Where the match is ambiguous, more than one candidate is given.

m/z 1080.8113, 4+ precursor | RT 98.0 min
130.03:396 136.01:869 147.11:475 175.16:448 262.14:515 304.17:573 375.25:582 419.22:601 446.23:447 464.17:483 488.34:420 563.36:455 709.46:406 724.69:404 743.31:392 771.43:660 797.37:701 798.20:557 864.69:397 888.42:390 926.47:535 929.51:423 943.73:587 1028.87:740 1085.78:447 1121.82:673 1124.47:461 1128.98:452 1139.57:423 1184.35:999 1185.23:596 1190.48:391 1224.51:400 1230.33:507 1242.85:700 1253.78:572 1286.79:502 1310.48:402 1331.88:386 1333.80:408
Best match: GTYAAVAHPAIVEHLQNLGINAIELMPVHHFANDSTLIDK
Estimated probability: 0.90
Elemental formula: C194H303N53O57S | Calculated mass: 4319.2161 Da | Cleavages seen: 15 of 39 | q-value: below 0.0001 | Species: Mycolicibacterium smegmatis | Measured neutral mass: 4319.216 Da | Residues whose order the peaks leave open: G1-Y3, A7-H8, P9-H14, L15-Q16, N17-L18, G19-I20, A22-M26, P27-A32, N33-T36
Assigned peaks: y1 147.11, y2 262.14, y3 375.25, y4 488.34, y14^2+ 797.37, y24^2+ 1331.88, y32^3+ 1184.35, y37^3+ 1333.80, b5 464.17, b6 563.36, b8 771.43, b14^2+ 709.46, b18^2+ 943.73, b20^2+ 1028.87, b21^2+ 1085.78, b32^3+ 1139.57, b3-H2O 304.17, b5-H2O 446.23, y24^3+ or y8-NH3 888.42, Y immonium 136.01

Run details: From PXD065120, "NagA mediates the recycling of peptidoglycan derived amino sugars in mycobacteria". Organism of origin: Mycolicibacterium smegmatis. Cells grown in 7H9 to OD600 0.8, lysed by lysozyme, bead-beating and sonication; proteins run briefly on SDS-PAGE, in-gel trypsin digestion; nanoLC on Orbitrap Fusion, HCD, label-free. Conditions of this sample: material: whole cells; medium: Middlebrook 7H9; time: mid-exponential phase (OD600 0.8); genotype: wild type. Proteins were cut into peptides with trypsin. For these measurements the instrument was Orbitrap Fusion. MS2 resolution: low (0.5 m/z tolerance).